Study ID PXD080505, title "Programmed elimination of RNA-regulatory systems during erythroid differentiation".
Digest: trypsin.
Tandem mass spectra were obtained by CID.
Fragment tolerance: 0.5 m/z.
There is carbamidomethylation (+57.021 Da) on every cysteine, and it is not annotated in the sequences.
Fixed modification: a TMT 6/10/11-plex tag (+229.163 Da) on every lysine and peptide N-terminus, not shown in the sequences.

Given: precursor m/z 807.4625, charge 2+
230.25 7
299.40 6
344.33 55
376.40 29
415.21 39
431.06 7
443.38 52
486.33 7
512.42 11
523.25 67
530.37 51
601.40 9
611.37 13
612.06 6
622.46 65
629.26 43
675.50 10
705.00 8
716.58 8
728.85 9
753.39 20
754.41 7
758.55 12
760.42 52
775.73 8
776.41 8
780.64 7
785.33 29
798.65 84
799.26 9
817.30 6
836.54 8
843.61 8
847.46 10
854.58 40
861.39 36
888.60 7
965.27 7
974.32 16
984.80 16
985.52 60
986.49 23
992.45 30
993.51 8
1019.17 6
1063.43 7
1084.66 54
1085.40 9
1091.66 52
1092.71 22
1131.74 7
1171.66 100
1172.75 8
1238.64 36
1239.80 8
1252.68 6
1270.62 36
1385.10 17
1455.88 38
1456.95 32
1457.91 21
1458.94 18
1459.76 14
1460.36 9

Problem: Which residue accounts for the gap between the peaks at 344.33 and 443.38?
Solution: Here the gap is 99.05, a match for valine (V) with its residue mass of 99.07.

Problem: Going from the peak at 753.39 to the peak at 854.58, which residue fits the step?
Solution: The peaks are 101.19 apart, matching threonine (T) with residue mass 101.05.

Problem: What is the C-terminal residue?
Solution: Lysine, K.

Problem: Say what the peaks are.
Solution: 376.40: y1, 523.25: y2, 622.46: y3, 753.39: y4, 854.58: y5, 985.52: y6, 1084.66: y7, 1171.66: y8, 1270.62: y9, 344.33: b1, 443.38: b2, 530.37: b3, 629.26: b4, 760.42: b5, 861.39: b6, 992.45: b7, 1091.66: b8, 1238.64: b9, 836.54: y5-H2O, 1252.68: y9-H2O, 512.42: b3-H2O, 611.37: b4-H2O, 843.61: b6-H2O, 415.21: a2, 601.40: a4, 798.65: prec-H2O++, 754.41: y4 M+1, 986.49: y6 M+1, 993.51: b7 M+1, 1092.71: b8 M+1, 1172.75: y8 M+1, 1239.80: b9 M+1

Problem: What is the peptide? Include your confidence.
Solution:
#1 NVSVMTMVFK, high

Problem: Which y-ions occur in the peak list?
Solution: y1, y2, y3, y4, y5, y6, y7, y8 and y9.

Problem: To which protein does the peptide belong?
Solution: Translation initiation factor eIF2B subunit epsilon (Eif2b5, Q8CHW4, Mus musculus), residues 173 to 182.

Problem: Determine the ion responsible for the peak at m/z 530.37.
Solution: You are looking at b3 at m/z 530.37, which corresponds to the first 3 residues (NVS), charge 1+.

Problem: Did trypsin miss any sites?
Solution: It has none.